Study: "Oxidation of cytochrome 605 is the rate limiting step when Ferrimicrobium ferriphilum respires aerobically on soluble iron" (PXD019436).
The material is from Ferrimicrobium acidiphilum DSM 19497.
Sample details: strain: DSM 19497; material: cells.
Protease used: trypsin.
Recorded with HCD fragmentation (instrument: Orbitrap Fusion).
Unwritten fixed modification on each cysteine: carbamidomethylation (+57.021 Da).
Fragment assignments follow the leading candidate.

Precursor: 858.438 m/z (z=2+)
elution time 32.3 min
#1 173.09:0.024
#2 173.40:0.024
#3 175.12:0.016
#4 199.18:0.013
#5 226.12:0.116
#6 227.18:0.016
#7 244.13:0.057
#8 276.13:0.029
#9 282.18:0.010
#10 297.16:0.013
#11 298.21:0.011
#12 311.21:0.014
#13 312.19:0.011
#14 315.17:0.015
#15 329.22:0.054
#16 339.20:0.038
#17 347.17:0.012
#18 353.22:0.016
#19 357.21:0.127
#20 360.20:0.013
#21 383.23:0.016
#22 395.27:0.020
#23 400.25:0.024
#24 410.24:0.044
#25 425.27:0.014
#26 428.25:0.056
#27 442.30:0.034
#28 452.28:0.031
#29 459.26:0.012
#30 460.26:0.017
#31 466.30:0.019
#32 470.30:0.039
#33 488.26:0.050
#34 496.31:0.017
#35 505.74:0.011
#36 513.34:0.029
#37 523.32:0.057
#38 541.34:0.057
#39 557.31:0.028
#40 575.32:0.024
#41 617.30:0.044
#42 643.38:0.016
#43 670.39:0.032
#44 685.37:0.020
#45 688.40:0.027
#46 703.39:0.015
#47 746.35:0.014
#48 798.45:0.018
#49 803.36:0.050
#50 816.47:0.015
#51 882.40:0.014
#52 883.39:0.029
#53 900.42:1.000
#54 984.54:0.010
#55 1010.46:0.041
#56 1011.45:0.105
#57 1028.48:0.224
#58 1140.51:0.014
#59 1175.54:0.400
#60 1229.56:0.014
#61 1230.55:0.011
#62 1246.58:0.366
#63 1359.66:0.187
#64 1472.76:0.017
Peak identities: [(175.12, "y1 +R"), (360.20, "y4 +GGA"), (488.26, "y6 +GA"), (617.30, "y7 +E"), (746.35, "y8 +E"), (803.36, "y9 +G"), (900.42, "y10 +P"), (1028.48, "y11 +Q"), (1175.54, "y12 +F"), (1246.58, "y13 +A"), (1359.66, "y14 +L"), (1472.76, "y15 +I"), (244.13, "b3 +GSV"), (357.21, "b4 +I"), (470.30, "b5 +L"), (541.34, "b6 +A"), (688.40, "b7 +F"), (816.47, "b8 +Q"), (882.40, "y10-H2O"), (883.39, "y10-NH3"), (1010.46, "y11-H2O"), (1011.45, "y11-NH3"), (505.74, "y11-H2O++"), (1229.56, "y13-NH3"), (226.12, "b3-H2O"), (339.20, "b4-H2O"), (452.28, "b5-H2O"), (523.32, "b6-H2O"), (670.39, "b7-H2O"), (798.45, "b8-H2O"), (329.22, "a4"), (442.30, "a5"), (513.34, "a6"), (199.18, "internal IL-CO"), (227.18, "internal IL"), (276.13, "internal FQ"), (298.21, "internal ILA"), (347.17, "internal AFQ"), (460.26, "internal LAFQ")]
Peptide: GSVILAFQPGEEGAGGAR, firm, 99%
Modified residues: none
Formula: C74H118N22O25
Theoretical neutral mass: 1714.8638 Da
Explained intensity: 88%
Species: Ferrimicrobium acidiphilum
Residues whose order the peaks leave open: G1-V3, G13-A14, G15-A17